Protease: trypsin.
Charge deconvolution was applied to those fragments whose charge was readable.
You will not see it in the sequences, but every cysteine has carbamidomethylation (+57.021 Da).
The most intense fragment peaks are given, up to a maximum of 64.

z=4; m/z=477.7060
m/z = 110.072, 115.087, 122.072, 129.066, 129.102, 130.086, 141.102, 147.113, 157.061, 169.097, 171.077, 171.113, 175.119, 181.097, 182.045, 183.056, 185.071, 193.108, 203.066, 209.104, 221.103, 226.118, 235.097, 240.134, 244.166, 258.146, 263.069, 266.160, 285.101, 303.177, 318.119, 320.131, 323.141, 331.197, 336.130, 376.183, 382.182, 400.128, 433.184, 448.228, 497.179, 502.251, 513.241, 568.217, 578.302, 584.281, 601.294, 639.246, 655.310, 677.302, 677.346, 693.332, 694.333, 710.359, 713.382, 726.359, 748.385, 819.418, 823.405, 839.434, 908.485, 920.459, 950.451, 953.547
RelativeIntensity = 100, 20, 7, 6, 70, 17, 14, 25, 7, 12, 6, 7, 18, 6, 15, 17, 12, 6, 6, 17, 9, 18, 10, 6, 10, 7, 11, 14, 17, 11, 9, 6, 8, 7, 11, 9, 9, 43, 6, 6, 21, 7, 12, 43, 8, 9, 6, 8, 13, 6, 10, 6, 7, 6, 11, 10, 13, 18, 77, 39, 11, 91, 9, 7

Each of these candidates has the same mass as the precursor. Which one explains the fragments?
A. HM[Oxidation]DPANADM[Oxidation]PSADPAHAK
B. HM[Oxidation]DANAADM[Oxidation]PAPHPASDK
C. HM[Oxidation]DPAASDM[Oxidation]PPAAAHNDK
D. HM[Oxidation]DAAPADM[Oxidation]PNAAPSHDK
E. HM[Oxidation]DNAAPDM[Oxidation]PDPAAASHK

HM[Oxidation]DPAASDM[Oxidation]PPAAAHNDK (C). Looking at matched b and y ions, we get 5 for A, 4 for B, 14 for C, 5 for D and 3 for E.

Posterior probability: 0.99
Explained peaks:
110.072: immonium H
129.102: y1-H2O
130.086: y1-NH3
141.102: internal PA-CO
147.113: y1
169.097: internal PA
203.066: internal SD
209.104: internal AH
221.103: b2-CH4SO
240.134: internal PAA
263.069: internal M[Oxidation]D
285.101: b2
320.131: b6++
336.130: b3-CH4SO
376.183: y3
400.128: b3
433.184: b4-CH4SO
448.228: internal PAAAH
497.179: b4
513.241: y4
568.217: b5
584.281: y5
639.246: b6
655.310: y6
726.359: y7
823.405: y8
920.459: y9